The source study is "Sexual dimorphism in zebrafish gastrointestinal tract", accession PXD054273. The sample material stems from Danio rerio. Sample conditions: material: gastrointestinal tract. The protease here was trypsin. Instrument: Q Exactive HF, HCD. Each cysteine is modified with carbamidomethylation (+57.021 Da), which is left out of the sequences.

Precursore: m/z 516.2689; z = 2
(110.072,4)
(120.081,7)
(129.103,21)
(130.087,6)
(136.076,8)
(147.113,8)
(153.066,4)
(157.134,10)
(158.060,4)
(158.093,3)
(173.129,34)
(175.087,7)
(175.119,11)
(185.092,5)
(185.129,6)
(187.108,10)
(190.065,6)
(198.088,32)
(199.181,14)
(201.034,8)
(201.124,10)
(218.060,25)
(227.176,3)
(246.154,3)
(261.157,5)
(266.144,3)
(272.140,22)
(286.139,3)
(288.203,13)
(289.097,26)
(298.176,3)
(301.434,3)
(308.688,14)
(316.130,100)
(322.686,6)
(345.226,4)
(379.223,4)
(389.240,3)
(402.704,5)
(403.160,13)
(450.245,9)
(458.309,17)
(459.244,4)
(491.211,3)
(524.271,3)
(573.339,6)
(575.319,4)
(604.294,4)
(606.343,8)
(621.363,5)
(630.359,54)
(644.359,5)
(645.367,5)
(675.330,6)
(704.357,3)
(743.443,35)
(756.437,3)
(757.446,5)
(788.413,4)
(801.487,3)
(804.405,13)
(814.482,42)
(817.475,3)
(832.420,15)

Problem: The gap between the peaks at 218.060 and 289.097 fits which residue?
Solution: The separation is 71.037, consistent with alanine (A) at residue mass 71.037.

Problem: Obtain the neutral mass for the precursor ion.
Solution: It is 1030.523 Da, since (m/z − 1.00728) × 2 gives that value.

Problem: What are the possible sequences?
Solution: {"GCALGDIVAR": "99%"}

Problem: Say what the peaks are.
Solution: y6 = 630.359, y8 = 814.482, y7 = 743.443, b3 = 289.097, b2 = 218.060, y4 = 458.309, y1 = 175.119, a2 = 190.065, y5 = 573.339, y3 = 345.226, y2 = 246.154, int. LGD = 286.139, y1-17 = 158.093

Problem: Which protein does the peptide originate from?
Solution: Triokinase/FMN cyclase (tkfc, Q08CB4), residues 172 to 181.

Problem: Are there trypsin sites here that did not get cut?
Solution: The peptide contains none.